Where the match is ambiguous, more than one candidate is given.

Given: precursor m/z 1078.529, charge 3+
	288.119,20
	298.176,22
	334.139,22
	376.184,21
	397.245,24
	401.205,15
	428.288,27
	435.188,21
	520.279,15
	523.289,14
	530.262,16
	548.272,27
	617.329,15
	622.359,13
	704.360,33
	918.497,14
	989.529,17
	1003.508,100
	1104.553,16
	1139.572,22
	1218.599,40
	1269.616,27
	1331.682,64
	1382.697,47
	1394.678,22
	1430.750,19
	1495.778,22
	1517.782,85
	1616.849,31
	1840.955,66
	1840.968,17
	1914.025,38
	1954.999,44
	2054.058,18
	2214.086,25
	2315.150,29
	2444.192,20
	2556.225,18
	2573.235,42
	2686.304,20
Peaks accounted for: 428.288 (y4); 1003.508 (y9); 1269.616 (y11); 1382.697 (y12); 1495.778 (y13); 1840.955 (y16); 1954.999 (y17); 2054.058 (y18); 2214.086 (y19); 2315.150 (y20); 2444.192 (y21); 2573.235 (y22); 2686.304 (y23); 401.205 (b4); 548.272 (b5); 2556.225 (y22-NH3); 530.262 (b5-H2O); 520.279 (a5); 435.188 (internal TGEF)
Peptide: LTGEFIEETC[Carbamidomethyl]VNPTFILEHPQ[Deamidated]MMSPLAK, likely, 80%

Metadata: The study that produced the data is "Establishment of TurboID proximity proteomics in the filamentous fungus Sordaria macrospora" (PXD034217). Organism of origin: Sordaria macrospora. Sample conditions: material: mycelium; medium: Sordaria Westergaard's medium with 50 nM biotin and 40 mg/L arginine; time: 4 days growth; treatment: biotin boost 10 µM, 30 min; extract: biotin affinity purification (Strep-Tactin). Proteins were subjected to digestion with trypsin. The instrument used was Q Exactive HF. Processing: isotope clusters collapsed and converted to charge 1; other peaks left as measured.